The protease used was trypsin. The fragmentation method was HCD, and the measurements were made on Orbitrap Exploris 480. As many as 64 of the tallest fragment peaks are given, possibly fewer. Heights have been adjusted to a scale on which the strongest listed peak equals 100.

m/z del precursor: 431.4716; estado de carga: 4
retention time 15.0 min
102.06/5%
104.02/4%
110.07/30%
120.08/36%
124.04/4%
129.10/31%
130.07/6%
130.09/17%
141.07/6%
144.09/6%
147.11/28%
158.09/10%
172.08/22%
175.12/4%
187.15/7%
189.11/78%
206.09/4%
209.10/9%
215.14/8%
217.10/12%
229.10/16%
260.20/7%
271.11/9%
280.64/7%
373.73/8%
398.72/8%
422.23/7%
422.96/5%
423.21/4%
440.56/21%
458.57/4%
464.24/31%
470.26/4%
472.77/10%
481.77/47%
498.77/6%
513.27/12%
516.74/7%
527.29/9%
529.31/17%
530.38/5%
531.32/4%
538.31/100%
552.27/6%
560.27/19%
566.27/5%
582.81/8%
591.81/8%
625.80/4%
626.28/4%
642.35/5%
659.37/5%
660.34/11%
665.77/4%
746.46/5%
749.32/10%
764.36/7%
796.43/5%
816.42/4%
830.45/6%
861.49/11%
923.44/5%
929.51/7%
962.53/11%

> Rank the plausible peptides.
NAFAHESGIHQDGVLK [near certain]

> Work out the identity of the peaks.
{"immonium F": 120.08, "y13^3+": 464.24, "y1-H2O": 129.10, "immonium H": 110.07, "y1": 147.11, "y12^3+": 440.56, "y1-NH3": 130.09, "y14^3+": 513.27, "y12^2+": 660.34, "a2": 158.09, "y10^2+": 527.29, "y11-H2O^2+": 582.81, "y11^2+": 591.81, "y7^2+": 398.72, "y2": 260.20, "immonium E": 102.06, "y6": 659.37, "y6-NH3": 642.35, "y5": 531.32}

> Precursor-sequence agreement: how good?
Computed m/z 431.4694, giving +5.1 ppm error.

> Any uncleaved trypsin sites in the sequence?
None present.

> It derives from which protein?
2-isopropylmalate synthase (leuA, A0A6N7IPZ7, Desulfofundulus thermobenzoicus), residues 291 to 306 (other genes whose proteins hold it: 1).

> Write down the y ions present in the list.
y1, y2, y5, y6, y7, y10, y11, y12, y13 and y14.